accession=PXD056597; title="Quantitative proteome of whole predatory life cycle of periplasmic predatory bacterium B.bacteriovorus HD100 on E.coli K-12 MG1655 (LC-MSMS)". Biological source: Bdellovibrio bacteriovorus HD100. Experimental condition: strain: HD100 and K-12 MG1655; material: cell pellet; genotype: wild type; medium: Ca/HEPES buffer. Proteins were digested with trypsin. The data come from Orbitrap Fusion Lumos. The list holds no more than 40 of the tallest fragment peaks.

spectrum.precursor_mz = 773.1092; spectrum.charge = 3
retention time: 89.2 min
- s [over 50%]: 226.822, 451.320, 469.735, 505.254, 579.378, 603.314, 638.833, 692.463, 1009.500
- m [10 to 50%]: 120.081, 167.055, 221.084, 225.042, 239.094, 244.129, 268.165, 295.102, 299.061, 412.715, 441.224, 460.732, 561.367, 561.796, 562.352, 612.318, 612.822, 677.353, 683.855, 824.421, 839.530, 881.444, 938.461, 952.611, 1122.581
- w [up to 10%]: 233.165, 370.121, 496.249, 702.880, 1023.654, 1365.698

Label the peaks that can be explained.
451.320 = y(1) +K[TMTpro], 579.378 = y(2) +Q, 692.463 = y(3) +L, 839.530 = y(4) +F, 952.611 = y(5) +L, 1023.654 = y(6) +A, 677.353 = b(5), 824.421 = b(6) +F, 881.444 = b(7) +G, 938.461 = b(8) +G, 1009.500 = b(9) +A, 1122.581 = b(10) +I, 1365.698 = b(13) +TAA, 561.367 = y(2)-H2O, 562.352 = y(2)-NH3, 244.129 = TAA internal, 120.081 = Imm-F

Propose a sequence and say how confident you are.
#1 [TMTpro]-NSGGGFGGAITAALFLQK[TMTpro] - confident, 99%

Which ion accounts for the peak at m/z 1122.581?
m/z 1122.581 is b(10): the first 10 residues (NSGGGFGGAI), charge 1+.

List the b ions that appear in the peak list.
b5, b6, b7, b8, b9, b10 and b13.